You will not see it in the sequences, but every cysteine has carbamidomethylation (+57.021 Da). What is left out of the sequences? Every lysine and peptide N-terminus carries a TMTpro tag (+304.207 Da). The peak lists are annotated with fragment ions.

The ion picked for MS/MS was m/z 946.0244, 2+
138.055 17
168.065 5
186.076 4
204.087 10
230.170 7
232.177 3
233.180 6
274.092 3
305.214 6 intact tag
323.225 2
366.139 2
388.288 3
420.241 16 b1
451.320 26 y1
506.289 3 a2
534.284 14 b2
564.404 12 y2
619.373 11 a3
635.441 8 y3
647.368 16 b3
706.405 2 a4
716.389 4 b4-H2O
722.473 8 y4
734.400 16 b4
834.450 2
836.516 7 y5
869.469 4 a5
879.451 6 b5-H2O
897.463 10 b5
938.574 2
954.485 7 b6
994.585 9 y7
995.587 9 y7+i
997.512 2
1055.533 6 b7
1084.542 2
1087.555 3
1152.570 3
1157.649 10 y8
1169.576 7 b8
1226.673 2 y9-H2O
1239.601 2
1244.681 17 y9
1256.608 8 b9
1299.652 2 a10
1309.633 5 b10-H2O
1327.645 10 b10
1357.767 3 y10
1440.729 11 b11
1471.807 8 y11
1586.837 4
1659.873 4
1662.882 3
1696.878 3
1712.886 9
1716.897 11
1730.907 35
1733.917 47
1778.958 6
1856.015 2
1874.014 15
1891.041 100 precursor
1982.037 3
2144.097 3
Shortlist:
  DNISYGTNSALK [99%]
Modified residues: only the fixed ones | Calculated mass: 1890.0344 Da | Mass error: -0.1 ppm | Matched intensity: 63% | Bond coverage: 11 of 11 | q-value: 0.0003 | Protein: Protein FAM81A (Fam81a, D4A7T8) | Residues whose order the peaks leave open: none

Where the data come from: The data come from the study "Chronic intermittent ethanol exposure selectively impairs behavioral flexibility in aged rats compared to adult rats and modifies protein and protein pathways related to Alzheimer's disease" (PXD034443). organism=Rattus norvegicus. The sample: material: hippocampus; time: aged (70 weeks old at start); tmt mix: ethanol gavage and water gavage rats; fraction: 2. Enzyme used for proteolysis: trypsin. Spectra from Q Exactive HF.